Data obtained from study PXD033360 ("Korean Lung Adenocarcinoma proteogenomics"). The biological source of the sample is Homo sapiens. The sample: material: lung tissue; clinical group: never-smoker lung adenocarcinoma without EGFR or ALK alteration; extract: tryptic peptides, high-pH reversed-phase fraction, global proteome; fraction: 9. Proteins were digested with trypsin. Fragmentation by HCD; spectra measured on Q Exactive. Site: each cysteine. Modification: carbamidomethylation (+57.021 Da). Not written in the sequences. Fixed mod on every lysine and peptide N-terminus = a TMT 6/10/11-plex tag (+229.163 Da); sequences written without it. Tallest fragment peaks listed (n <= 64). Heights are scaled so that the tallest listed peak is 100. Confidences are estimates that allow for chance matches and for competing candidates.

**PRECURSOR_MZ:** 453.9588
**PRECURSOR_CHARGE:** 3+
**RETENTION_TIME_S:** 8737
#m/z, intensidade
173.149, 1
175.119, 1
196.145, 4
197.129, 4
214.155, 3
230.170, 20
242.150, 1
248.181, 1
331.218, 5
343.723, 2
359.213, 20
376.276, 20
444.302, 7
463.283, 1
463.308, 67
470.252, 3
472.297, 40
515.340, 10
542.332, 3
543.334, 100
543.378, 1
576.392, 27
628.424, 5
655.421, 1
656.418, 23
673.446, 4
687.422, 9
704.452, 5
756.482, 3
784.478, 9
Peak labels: y1 at 376.276, y2 at 463.308, y3 at 576.392, y4 at 704.452, b1 at 359.213, b2 at 472.297, b3 at 543.334, b4 at 656.418, b5 at 784.478, y4-NH3 at 687.422, y4-H2O^2 at 343.723, a1 at 331.218, a2 at 444.302, a3 at 515.340, a4 at 628.424, a5 at 756.482, int(IQ-CO) at 214.155, int(IQ) at 242.150, cleaved tag at 230.170
Proposed sequence: ELAIQISK [near certain, 99%]
Modified residues: only the fixed ones | Chemical formula: C56[13C]8H112N12[15N]2O17 | Monoisotopic mass: 1358.8539 Da | Intensity explained: 94% | Observed mass: 1358.855 Da